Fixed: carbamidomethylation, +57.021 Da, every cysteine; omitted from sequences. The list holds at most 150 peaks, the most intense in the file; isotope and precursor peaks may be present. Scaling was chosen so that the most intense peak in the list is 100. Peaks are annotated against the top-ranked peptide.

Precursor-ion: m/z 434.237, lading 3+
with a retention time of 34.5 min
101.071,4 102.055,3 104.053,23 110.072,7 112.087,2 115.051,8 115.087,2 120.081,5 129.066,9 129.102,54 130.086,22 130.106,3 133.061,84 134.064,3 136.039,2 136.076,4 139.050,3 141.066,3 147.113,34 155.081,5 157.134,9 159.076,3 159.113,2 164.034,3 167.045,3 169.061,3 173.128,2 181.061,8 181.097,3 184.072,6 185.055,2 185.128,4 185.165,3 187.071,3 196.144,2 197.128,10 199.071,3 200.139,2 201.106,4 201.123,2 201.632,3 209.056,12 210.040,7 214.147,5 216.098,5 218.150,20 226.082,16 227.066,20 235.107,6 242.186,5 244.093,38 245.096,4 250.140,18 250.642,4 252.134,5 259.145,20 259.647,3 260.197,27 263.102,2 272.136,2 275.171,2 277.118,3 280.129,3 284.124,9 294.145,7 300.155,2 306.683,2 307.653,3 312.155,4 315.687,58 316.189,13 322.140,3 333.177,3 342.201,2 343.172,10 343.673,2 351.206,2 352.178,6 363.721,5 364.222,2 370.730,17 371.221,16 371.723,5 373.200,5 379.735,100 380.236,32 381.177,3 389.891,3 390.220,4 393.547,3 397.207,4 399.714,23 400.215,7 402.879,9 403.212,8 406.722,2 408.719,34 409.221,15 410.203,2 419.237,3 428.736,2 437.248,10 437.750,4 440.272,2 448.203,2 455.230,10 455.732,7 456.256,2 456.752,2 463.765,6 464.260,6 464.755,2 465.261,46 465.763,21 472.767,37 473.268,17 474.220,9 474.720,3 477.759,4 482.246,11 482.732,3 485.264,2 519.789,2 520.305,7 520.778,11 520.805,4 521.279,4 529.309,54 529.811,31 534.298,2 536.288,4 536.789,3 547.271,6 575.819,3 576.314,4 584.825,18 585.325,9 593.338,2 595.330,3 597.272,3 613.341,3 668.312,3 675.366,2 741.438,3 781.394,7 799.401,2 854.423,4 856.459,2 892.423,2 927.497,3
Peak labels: 379.735 y6 2+, 129.102 y1-H2O, 529.309 y9 2+, 244.093 b2, 472.767 y8 2+, 147.113 y1, 380.236 y6 2+ 13C, 529.811 y9 2+ 13C, 260.197 y2, 130.086 y1-NH3, 227.066 b2-NH3, 584.825 y10-NH3 2+, 370.730 y6-H2O 2+, 473.268 y8 2+ 13C, 371.221 y6-NH3 2+, 226.082 b2-H2O, 437.248 y7 2+, 455.230 b8-NH3 2+, 343.172 int(DAR), 585.325 y10-NH3 2+ 13C, 520.305 y9-H2O 2+, 455.732 b8-NH3 2+ 13C, 463.765 y8-H2O 2+, 371.723 y6-NH3 2+ 13C, 216.098 a2, 242.186 y2-H2O, 437.750 y7 2+ 13C, 101.071 immonium Q, 245.096 b2 13C, 520.805 y9-H2O 2+ 13C, 741.438 y6-NH3, 130.106 y1-H2O 13C, 927.497 y8-NH3, 300.155 int(LAD), 856.459 y7-NH3, 112.087 immonium R-NH3, 410.203 b4-H2O, 428.736 y7-NH3 2+, 593.338 y10 2+
Candidate peptides:
1. DQLADARRDLK, probability 0.99
PTMs: none; Chemical formula: C53H93N19O19; Calculated mass: 1299.6895 Da; Bond coverage: 7 of 10; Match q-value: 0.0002; Stretches of unproven order: A6-D9
Apparently also in the isolation window: MPPGEIKVDDAK (3+), giving 218.150 y2, 333.177 y3, 448.203 y4, 547.271 y5, 675.366 y6

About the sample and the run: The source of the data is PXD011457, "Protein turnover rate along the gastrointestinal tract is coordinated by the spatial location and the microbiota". Organism(s): Mus musculus. Digestion: trypsin. Fragmentation mode: HCD.